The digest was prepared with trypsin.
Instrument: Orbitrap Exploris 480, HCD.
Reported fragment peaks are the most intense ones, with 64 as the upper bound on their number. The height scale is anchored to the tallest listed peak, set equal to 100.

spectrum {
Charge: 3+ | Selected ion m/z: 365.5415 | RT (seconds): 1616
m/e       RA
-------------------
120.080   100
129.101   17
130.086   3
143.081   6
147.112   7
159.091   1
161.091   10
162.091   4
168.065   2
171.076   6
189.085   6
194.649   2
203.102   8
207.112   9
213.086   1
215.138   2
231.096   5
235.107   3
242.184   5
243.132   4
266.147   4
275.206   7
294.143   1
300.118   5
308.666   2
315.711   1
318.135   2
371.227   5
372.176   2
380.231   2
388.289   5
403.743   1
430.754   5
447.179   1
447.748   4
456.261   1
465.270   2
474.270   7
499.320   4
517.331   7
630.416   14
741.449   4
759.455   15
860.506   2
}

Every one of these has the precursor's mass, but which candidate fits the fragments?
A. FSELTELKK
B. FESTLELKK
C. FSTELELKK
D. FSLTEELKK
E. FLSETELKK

Answer: C
Matched b and y ions by option: 9 for A, 8 for B, 13 for C, 9 for D and 6 for E.

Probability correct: 0.99
Ions assigned: 120.080 (imm(F)); 129.101 (y1-H2O); 759.455 (y6); 630.416 (y5); 161.091 (internal ST-CO); 207.112 (a2); 203.102 (internal TE-CO); 275.206 (y2); 147.112 (y1); 517.331 (y4); 474.270 (y8++); 171.076 (internal ST-H2O); 189.085 (internal ST); 388.289 (y3); 371.227 (y6-H2O++); 231.096 (internal TE); 430.754 (y7++); 242.184 (internal LK); 499.320 (y4-H2O); 741.449 (y6-H2O); 243.132 (internal EL); 130.086 (y1-NH3); 235.107 (b2); 215.138 (internal EL-CO); 372.176 (internal ELE); 194.649 (y3++); 380.231 (y6++); 465.270 (y8-H2O++); 860.506 (y7); 213.086 (internal TE-H2O); 447.179 (b4-H2O); 315.711 (y5++)